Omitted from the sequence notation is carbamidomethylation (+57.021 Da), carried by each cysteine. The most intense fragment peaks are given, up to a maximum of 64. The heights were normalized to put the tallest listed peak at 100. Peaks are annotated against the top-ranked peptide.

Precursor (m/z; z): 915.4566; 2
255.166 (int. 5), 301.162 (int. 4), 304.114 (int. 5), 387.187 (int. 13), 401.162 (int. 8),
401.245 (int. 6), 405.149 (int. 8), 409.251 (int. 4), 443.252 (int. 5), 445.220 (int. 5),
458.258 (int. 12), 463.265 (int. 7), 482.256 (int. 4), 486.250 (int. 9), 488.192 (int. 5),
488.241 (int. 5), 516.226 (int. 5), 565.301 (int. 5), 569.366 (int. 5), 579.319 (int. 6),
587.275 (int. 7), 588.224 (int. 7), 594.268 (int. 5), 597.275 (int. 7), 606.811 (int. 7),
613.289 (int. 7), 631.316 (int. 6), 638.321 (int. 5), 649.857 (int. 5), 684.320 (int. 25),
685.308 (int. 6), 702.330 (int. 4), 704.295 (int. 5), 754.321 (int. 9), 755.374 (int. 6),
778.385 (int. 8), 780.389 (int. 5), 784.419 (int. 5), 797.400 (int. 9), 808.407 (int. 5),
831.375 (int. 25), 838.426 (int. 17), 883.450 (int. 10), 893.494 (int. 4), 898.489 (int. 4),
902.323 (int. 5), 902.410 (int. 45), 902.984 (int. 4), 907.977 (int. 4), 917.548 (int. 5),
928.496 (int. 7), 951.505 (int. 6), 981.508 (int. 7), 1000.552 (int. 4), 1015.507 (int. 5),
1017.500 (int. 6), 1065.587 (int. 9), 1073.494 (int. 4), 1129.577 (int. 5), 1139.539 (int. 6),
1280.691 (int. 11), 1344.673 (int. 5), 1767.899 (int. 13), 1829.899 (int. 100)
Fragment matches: [(387.187, "b4"), (443.252, "int(DTIL)"), (458.258, "a5"), (486.250, "b5"), (606.811, "y11-NH3++"), (684.320, "b7-H2O"), (702.330, "b7"), (797.400, "b8-H2O"), (831.375, "y7"), (902.410, "y8"), (928.496, "b9"), (951.505, "y9-CH4SO"), (981.508, "b10-H2O"), (1015.507, "y9"), (1344.673, "y12"), (1829.899, "precursor")]
Possible sequences:
* SLADVDTILAHTM[Oxidation]GDVR 90%
Modified residues: oxidation on M13
Mass error: -0.1 ppm
From protein: Laminin subunit beta-2 (Lamb2, Q61292)
Location: 1566-1582
Species: Mus musculus

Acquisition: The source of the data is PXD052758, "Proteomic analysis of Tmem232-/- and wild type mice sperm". The origin of the sample is Mus musculus. Experimental condition: material: sperm from caudal epididymis; time: 8 weeks old; multiplexed genotypes: Tmem232 knockout and wild type. Cleaved with trypsin. Instrument of acquisition: timsTOF Pro. Fragments with a clear isotope pattern were recalculated as singly charged ions.